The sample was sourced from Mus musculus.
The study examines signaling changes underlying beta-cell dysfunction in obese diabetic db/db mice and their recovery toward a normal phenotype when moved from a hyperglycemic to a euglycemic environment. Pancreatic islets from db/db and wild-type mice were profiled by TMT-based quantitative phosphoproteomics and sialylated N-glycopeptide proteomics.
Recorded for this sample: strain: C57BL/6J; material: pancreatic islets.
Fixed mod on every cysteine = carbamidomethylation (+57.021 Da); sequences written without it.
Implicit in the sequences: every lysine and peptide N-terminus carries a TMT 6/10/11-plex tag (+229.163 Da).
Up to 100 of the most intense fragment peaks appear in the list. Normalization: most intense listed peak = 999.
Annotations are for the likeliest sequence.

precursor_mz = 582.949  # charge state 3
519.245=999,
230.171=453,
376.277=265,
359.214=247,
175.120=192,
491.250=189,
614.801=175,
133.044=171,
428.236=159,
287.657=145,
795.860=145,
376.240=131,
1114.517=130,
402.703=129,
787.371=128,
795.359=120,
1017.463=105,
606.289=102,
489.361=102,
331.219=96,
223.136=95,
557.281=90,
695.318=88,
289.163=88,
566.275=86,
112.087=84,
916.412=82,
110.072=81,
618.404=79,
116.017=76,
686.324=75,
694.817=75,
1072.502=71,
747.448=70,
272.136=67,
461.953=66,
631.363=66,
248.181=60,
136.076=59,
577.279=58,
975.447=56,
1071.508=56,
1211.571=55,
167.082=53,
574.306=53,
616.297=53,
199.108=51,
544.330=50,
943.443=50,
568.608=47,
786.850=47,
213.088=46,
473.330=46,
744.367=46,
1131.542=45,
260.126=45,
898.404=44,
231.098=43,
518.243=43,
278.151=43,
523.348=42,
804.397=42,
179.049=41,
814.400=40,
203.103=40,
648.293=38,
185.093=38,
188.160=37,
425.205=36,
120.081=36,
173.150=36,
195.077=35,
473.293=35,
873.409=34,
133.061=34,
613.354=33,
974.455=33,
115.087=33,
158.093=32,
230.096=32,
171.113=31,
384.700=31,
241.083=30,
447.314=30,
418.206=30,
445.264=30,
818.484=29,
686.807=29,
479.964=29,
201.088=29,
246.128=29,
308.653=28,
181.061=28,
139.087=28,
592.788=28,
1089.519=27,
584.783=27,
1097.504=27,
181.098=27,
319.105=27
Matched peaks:
y1: 175.12
y2: 289.16
y3: 445.26
y3^2: 223.14
y4: 574.31
y4^2: 287.66
y6: 804.40
y6^2: 402.70
y9: 1131.54
y9^2: 566.28
y10^2: 614.80
y11^2: 694.82
b1: 359.21
b2: 519.25
b3: 616.30
b5: 814.40
b6: 943.44
y1-NH3: 158.09
y2-NH3: 272.14
y3-NH3: 428.24
y4-NH3: 557.28
y5-NH3: 686.32
y6-NH3: 787.37
y7-NH3: 916.41
y8-NH3: 1017.46
y9-NH3: 1114.52
y10-NH3: 1211.57
y10-NH3^2: 606.29
a1: 331.22
a2: 491.25
prec-NH3^3: 577.28
int(PT-CO): 171.11
int(PT-H2O): 181.10
int(PT): 199.11
int(TE-CO): 203.10
int(TE-H2O): 213.09
int(TE): 231.10
int(PPTE): 425.21
imm(R-NH3): 112.09
imm(C(cam)): 133.04
whole tag: 230.17
y11^2 13C: 695.32
Ranking:
  ECPPTETEERNR [99%]
Modifications: only the fixed ones
Molecular formula: C67[13C]4H116N21[15N]O27S
Theoretical neutral mass: 1745.8206 Da
Bond coverage: 9 of 11
Species: Mus musculus
Neutral mass: 1745.825 Da